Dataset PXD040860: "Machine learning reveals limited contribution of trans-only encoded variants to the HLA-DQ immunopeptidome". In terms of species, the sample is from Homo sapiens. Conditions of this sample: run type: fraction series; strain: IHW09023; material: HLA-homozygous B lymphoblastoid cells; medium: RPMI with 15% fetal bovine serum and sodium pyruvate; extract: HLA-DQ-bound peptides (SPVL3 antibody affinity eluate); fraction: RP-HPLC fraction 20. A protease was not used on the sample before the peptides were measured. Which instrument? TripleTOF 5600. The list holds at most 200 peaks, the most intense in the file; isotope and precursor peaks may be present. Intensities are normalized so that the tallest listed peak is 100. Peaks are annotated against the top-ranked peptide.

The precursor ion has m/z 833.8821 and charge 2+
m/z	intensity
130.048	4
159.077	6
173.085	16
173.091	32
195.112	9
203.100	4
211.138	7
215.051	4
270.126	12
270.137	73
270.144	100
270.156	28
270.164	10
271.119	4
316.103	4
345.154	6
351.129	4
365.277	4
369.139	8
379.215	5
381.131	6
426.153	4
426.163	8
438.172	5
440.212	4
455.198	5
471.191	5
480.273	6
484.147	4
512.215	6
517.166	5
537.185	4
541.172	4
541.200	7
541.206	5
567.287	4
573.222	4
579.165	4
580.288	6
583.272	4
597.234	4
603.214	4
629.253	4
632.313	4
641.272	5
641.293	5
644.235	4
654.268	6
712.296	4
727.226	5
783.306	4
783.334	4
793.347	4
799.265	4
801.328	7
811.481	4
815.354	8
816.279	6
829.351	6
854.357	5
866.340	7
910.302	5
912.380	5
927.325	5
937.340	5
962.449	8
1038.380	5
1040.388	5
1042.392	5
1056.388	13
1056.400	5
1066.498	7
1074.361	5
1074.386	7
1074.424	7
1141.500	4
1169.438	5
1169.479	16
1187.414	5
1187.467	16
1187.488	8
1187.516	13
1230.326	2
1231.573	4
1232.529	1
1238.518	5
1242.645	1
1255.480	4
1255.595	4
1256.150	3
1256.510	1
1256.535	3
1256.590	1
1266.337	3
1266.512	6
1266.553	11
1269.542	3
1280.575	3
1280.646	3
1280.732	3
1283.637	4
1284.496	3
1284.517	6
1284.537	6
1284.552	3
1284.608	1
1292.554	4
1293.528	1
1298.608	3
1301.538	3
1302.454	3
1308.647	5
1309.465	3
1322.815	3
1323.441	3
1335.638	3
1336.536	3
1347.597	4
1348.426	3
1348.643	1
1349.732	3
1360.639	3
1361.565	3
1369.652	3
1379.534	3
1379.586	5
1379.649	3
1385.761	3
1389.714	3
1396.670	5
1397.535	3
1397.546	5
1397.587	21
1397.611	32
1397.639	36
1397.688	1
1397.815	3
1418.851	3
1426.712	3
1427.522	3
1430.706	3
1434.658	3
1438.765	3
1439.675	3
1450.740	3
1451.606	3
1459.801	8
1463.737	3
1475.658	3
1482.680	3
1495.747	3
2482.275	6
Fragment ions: y_2 +PG = 173.091; y_3 +P = 270.144; y_5 +PL = 480.273; y_13 = 1280.575; b_6 = 573.222; b_11 = 1074.386; b_12 +L = 1187.467; b_13 +P = 1284.517; b_14 +L = 1397.611; b_4-H2O = 369.139; b_5-H2O = 426.163; b_10-H2O = 927.325; b_11-H2O = 1056.388; b_12-H2O = 1169.479; b_13-H2O = 1266.512; b_14-H2O = 1379.586
Peptide call: AGEEGEAGDEELPLPPG
Confidence: 0.90
PTMs: none | Elemental formula: C70H107N17O30 | Theoretical neutral mass: 1665.7370 Da | Precursor error: +7.6 ppm | Intensity explained: 27% | Bonds covered: 7 of 16 | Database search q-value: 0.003 | Source protein: Phosphatidylinositol 4-kinase type 2-beta (PI4K2B, Q8TCG2) | Measured neutral mass: 1665.750 Da | Order not fixed by the main ion series: A1-E4, G5-E6, A7-E11, P16-G17